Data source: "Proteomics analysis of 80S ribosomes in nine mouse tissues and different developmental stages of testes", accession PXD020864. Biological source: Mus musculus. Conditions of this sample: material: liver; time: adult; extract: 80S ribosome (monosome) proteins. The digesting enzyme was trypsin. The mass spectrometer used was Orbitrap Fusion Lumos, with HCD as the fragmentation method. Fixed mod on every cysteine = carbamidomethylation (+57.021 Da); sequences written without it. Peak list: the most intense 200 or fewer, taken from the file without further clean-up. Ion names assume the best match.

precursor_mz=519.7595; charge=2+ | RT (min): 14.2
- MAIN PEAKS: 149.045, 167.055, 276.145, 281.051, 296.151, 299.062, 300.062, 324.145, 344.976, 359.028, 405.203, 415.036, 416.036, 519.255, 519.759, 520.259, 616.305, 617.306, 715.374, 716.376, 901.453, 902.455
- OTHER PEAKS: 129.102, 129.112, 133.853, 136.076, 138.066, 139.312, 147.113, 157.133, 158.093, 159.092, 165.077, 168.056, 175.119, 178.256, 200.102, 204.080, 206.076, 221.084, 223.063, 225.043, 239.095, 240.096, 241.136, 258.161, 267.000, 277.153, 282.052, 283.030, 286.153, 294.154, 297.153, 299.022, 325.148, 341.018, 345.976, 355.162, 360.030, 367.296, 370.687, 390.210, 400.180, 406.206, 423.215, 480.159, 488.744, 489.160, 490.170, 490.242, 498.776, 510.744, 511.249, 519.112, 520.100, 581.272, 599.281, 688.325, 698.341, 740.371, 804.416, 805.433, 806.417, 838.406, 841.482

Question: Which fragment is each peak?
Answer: {"158.093": "y1-NH3+", "159.092": "immonium W", "175.119": "y1+", "258.161": "WV-CO internal", "286.153": "WV internal", "296.151": "a2+", "297.153": "a2+ 13C", "324.145": "b2+", "325.148": "b2+ 13C", "355.162": "PEQ internal", "390.210": "y3+", "405.203": "b3-H2O+", "406.206": "b3-H2O+ 13C", "423.215": "b3+", "511.249": "p-NH3++", "519.759": "p++", "520.259": "p++ 13C", "599.281": "y5-NH3+", "616.305": "y5+", "617.306": "y5+ 13C", "698.341": "y6-NH3+", "715.374": "y6+", "716.376": "y6+ 13C", "901.453": "y7+", "902.455": "y7+ 13C"}

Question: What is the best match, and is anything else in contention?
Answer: HWVPEQSR [0.99]

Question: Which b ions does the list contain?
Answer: b2 and b3.

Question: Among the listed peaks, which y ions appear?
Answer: y1, y3, y5, y6 and y7.